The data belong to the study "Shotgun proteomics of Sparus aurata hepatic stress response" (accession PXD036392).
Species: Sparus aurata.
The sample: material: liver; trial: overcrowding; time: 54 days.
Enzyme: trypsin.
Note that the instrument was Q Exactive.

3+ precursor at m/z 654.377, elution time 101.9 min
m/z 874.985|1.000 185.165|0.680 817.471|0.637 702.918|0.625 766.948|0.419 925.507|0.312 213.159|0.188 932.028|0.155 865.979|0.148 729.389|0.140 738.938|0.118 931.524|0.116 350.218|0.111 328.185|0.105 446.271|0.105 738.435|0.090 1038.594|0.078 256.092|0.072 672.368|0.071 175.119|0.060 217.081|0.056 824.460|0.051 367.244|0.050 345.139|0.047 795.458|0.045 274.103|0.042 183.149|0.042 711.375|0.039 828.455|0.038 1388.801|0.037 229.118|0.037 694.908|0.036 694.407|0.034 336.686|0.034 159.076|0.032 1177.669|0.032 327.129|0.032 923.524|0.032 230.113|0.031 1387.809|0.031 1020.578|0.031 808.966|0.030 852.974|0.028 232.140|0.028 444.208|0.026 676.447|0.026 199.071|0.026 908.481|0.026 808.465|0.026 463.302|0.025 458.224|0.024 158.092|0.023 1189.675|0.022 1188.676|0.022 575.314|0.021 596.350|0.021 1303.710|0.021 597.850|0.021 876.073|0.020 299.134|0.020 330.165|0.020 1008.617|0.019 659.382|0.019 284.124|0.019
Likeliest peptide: VLDTGAPIRIPVGPETLGR (confidence 0.99)
Formula: C87H149N25O26; Monoisotopic mass: 1960.1106 Da; Bonds covered: 16 of 18
Fragment assignments: y17 2+ = 874.985; a2 = 185.165; y16 2+ = 817.471; y13 2+ = 702.918; y15 2+ = 766.948; y9 = 925.507; b2 = 213.159; y18 2+ 13C = 932.028; y17-H2O 2+ = 865.979; y7 = 729.389; y14 2+ 13C = 738.938; y18 2+ = 931.524; b3 = 328.185; y4 = 446.271; y14 2+ = 738.435; y10 = 1038.594; internal DTG-H2O = 256.092; y6 = 672.368; y1 = 175.119; internal DT = 217.081; internal PIR = 367.244; internal DTGA = 345.139; internal DTG = 274.103; y7-H2O = 711.375; y8 = 828.455; y13-NH3 13C = 1388.801; internal LD = 229.118; y13-NH3 2+ 13C = 694.908; y13-NH3 2+ = 694.407; y6 2+ = 336.686; internal TG = 159.076; y11-NH3 = 1177.669; b9 = 923.524; internal TGA = 230.113; y13-NH3 = 1387.809; y10-H2O = 1020.578; y16-H2O 2+ 13C = 808.966; y2 = 232.140; internal PIRIPV = 676.447; internal DT-H2O = 199.071; y9-NH3 = 908.481; y16-H2O 2+ = 808.465; y1-NH3 = 158.092; y5 = 575.314; y11 2+ = 597.850; internal LDT = 330.165; internal GPE = 284.124